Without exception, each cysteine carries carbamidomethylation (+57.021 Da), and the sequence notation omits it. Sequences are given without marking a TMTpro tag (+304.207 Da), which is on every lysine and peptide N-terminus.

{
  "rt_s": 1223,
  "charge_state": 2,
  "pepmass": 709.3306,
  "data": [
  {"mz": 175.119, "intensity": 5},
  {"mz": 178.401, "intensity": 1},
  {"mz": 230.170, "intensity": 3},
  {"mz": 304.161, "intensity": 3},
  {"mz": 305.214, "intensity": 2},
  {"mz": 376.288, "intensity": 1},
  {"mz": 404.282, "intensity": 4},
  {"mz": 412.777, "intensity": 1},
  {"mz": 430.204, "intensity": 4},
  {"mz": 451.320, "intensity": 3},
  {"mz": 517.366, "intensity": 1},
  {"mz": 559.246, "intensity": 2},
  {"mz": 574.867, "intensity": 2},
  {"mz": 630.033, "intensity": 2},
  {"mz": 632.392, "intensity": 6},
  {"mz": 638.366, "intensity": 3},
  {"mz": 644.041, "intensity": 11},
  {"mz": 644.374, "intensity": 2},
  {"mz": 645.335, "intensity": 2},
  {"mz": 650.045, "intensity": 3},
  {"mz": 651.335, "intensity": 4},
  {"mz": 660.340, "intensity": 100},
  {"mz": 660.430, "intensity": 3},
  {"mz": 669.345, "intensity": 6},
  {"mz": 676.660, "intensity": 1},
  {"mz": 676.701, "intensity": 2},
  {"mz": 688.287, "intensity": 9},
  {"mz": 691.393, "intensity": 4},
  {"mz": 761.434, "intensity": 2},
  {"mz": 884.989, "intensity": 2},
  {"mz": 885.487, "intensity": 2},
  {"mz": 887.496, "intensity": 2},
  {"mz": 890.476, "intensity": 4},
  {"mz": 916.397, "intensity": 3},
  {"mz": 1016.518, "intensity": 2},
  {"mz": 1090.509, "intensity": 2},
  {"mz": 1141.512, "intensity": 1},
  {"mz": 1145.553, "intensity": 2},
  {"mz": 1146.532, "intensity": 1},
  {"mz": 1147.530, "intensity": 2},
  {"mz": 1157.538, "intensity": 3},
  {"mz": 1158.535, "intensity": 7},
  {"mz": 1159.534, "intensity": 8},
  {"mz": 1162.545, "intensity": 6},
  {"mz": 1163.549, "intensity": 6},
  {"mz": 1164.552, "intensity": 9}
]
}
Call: VLDEEGS[Phospho]ER
Estimated probability: 99%
PTMs: phosphorylation on S7
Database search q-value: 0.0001
Protein match: 17S U2 SnRNP complex component HTATSF1 (HTATSF1, O43719)
Species: Homo sapiens
Precursor neutral mass: 1416.647 Da
Fragment assignments:
175.119	y(1)
304.161	y(2)
305.214	whole tag
376.288	a(1)
404.282	b(1)
430.204	y(4)-98
517.366	b(2)
559.246	y(5)-98
632.392	b(3)
660.340	precursor-98^2
688.287	y(6)-98
761.434	b(4)
890.476	b(5)
916.397	y(8)-98
1016.518	b(7)-98
1145.553	b(8)-98

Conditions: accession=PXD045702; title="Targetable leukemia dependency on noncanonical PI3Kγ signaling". The specimen is from Homo sapiens. Sample conditions: extract: phosphopeptide enrichment (Fe-NTA). enzyme=trypsin. Instrument used: Orbitrap Fusion Lumos. Fragmentation used: HCD.